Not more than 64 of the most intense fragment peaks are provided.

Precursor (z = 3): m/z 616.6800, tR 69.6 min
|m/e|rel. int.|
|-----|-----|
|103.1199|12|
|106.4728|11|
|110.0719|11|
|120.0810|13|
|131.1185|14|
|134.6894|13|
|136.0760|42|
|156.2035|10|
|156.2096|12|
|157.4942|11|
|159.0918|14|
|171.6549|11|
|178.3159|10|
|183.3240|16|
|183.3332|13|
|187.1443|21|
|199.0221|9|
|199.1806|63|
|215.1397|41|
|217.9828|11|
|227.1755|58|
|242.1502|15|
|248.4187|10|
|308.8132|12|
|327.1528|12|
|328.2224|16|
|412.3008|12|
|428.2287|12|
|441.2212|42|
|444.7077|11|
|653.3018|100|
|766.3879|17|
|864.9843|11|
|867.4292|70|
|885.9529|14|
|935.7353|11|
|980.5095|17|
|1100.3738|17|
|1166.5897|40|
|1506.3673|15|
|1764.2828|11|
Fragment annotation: 441.2212 = y3; 653.3018 = y5; 327.1528 = y5 2+; 766.3879 = y6; 867.4292 = y7; 980.5095 = y8; 1166.5897 = y9; 227.1755 = b2; 328.2224 = b3; 199.1806 = a2; 187.1443 = LT-CO internal; 215.1397 = LT internal; 242.1502 = LQ internal; 428.2287 = LQW internal; 110.0719 = imm(H); 159.0918 = imm(W)
Assignment: ILTILQWLTLPDHER [high, 99%]
Mods: none; Molecular formula: C86H138N22O23; Monoisotopic mass: 1847.0305 Da; Matched intensity: 62%; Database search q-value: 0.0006; Neutral mass: 1847.018 Da; Residues the ladder does not order: I4-Q6, P11-D12, H13-R15

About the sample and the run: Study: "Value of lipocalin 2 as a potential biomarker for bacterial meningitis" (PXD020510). The origin of the sample is Homo sapiens. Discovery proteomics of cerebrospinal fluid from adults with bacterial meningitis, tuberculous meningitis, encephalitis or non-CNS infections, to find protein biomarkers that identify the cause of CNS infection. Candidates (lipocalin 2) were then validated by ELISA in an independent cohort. Proteins were proteolysed with trypsin. Mass spectrometer used: Q Exactive HF.